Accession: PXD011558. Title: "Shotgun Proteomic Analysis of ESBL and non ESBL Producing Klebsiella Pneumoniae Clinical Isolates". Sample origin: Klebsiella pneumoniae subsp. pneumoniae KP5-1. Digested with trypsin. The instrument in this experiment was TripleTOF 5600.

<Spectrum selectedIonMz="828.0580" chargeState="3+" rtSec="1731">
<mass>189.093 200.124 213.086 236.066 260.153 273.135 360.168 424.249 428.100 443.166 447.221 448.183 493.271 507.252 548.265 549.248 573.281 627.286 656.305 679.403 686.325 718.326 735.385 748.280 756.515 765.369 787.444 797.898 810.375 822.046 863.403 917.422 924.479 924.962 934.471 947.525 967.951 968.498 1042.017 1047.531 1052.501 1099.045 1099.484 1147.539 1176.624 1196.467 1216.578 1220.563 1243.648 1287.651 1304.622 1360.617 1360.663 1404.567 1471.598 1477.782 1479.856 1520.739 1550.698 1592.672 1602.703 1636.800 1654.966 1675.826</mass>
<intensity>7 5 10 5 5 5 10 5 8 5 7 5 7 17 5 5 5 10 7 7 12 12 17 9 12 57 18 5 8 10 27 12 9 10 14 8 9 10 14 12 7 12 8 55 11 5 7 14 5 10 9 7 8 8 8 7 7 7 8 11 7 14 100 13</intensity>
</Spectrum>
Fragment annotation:
765.369  y13-NH3^2
1147.539  y20^2
863.403  y7
735.385  y6
507.252  y4
934.471  y8
1675.826  y14
1047.531  y9
917.422  y8-NH3
1099.045  y19^2
718.326  b13^2
1176.624  y10
822.046  prec-H2O^3
1287.651  y11-NH3
213.086  internal PD
1304.622  y11
924.479  y16^2
967.951  y17^2
810.375  b15^2
189.093  b2
1602.703  b15-NH3
Best candidate: STPDFSTAENKQELAQEVSC(cam)LK - 99%
PTMs: carbamidomethylation on C20
Formula: C104H168N28O40S
Bond coverage: 12 of 21
Measured neutral mass: 2481.152 Da